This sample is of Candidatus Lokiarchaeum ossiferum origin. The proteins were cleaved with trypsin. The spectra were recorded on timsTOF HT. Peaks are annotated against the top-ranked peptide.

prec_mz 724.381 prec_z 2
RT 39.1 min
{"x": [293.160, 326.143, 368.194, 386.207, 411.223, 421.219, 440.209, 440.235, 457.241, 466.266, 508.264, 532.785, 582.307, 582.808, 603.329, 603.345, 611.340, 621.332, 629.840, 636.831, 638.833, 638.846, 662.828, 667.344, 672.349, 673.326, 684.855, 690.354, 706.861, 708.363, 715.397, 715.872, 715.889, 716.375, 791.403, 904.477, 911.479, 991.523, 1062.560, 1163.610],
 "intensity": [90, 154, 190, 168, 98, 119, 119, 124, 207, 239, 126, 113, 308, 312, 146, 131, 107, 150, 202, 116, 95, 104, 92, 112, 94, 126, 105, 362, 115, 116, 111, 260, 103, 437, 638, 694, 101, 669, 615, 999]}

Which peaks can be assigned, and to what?
466.266 is y_4, 603.329 is y_5, 690.354 is y_6, 791.403 is y_7, 904.477 is y_8, 991.523 is y_9, 1062.560 is y_10, 1163.610 is y_11, 582.307 is y_11++, 638.846 is y_12++, 386.207 is b_4, 457.241 is b_5, 672.349 is y_6-H2O, 673.326 is y_6-NH3, 629.840 is y_12-H2O++, 368.194 is b_4-H2O, 440.209 is b_5-NH3, 715.872 is p-NH3++, 326.143 is internal TSH, 582.808 is y_11++ M+1, 716.375 is p-NH3++ M+1

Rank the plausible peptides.
NGLTASLTSHFATK, probability 0.99